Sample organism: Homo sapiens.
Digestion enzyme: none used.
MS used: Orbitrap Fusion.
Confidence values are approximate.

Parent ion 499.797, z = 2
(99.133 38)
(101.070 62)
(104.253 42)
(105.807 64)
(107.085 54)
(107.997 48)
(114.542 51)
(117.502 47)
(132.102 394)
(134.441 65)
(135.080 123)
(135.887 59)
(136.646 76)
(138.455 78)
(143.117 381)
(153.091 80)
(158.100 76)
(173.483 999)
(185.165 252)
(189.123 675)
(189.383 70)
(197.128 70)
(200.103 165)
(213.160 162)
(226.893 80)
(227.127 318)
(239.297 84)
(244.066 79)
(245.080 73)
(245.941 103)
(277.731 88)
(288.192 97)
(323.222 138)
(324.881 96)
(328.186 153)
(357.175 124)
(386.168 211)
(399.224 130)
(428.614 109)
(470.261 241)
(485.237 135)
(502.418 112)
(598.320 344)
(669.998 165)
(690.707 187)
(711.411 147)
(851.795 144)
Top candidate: VLDAAQIVGL
Probability correct: 0.99
PTMs: none; Theoretical neutral mass: 997.5808 Da; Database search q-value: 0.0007; Protein match: Heat shock protein 105 kDa (HSPH1, Q92598); Protein positions: 156-165; Protein's organism: Homo sapiens; Neutral mass: 997.579 Da; Order not fixed by the main ion series: V1-L2
Fragment matches:
* 101.070 = imm Q
* 132.102 = y1
* 185.165 = a2
* 189.123 = y2
* 213.160 = b2
* 288.192 = y3
* 328.186 = b3
* 386.168 = int DAAQ
* 399.224 = b4
* 470.261 = b5
* 598.320 = b6